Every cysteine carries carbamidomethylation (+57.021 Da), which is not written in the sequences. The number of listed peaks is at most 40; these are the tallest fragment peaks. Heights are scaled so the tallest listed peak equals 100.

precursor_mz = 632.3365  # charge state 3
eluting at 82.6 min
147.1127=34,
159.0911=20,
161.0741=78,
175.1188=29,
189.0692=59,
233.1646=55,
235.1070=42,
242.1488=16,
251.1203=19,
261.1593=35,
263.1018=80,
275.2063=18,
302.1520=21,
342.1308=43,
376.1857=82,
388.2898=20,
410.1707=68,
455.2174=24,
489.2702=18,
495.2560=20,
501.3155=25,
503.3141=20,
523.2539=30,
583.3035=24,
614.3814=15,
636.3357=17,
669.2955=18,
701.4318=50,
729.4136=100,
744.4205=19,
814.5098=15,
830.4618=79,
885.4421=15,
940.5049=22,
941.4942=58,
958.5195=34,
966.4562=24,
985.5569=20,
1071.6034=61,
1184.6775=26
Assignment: GMIFDFLLQTPEDLKK, firm
Precursor error: -1.8 ppm
Intensity explained: 76%
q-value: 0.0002
Source protein: Uroporphyrinogen decarboxylase (DPMN_083574, A0A9D4BB84)
Measured neutral mass: 1893.988 Da
Residues whose order the peaks leave open: G1-M2, F4-F6, P11-E12
Annotation:
147.1127	y1
161.0741	a2
189.0692	b2
233.1646	internal IF-CO
235.1070	internal FD-CO
242.1488	internal LQ
261.1593	internal IF
263.1018	internal FD
275.2063	y2
302.1520	b3
342.1308	internal PED
376.1857	internal IFD
388.2898	y3
410.1707	internal FDF
489.2702	internal DFLL
503.3141	y4
523.2539	internal IFDF
729.4136	y6
830.4618	y7
940.5049	y8-H2O
941.4942	y8-NH3
958.5195	y8
1071.6034	y9
1184.6775	y10

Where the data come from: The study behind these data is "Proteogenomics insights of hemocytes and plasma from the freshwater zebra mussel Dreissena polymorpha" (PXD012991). Sample origin: Dreissena polymorpha. The peptides result from digestion with trypsin. The instrument used was Q Exactive.